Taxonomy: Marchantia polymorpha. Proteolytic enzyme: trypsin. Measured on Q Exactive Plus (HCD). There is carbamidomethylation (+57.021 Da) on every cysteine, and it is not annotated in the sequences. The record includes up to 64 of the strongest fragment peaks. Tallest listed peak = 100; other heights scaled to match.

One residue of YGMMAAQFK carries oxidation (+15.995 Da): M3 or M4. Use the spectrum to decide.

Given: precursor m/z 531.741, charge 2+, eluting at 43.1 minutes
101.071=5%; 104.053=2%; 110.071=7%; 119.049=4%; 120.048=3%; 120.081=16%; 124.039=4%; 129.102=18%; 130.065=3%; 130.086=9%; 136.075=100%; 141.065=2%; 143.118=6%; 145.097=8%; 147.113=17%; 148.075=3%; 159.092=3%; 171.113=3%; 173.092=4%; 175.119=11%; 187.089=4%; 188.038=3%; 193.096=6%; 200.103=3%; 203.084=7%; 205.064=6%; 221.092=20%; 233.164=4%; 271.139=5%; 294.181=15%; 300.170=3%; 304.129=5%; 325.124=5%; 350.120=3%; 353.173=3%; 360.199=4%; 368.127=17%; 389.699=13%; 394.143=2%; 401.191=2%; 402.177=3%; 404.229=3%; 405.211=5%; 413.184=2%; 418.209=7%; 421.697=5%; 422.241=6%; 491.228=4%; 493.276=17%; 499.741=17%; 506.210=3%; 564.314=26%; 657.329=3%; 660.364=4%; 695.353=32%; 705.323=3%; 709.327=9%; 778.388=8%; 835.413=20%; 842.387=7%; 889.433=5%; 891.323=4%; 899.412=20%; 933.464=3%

Site assignment: M3 (YGM[+15.9949]MAAQFK). b3 at 368.127 and y6 at 695.353 can be explained by M3 but not by M4.

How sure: 0.99
Marked peaks: imm. Q at 101.071; imm. M at 104.053; imm. F at 120.081; y1-H2O at 129.102; y1-NH3 at 130.086; imm. Y at 136.075; y1 at 147.113; a2 at 193.096; int. AQ at 200.103; int. MA at 203.084; int. GM[+15.9949] at 205.064; b2 at 221.092; int. AAQ at 271.139; y2 at 294.181; b3-CH4SO at 304.129; b3-H2O at 350.120; b3 at 368.127; y7-CH4SO^2 at 389.699; int. MAAQ at 402.177; y3-H2O at 404.229; y3-NH3 at 405.211; y7-NH3^2 at 413.184; int. AAQF at 418.209; y7^2 at 421.697; y3 at 422.241; y4 at 493.276; p-CH4SO^2 at 499.741; y5 at 564.314; y6 at 695.353; y7-CH4SO at 778.388; y8-CH4SO at 835.413; y7 at 842.387; y8 at 899.412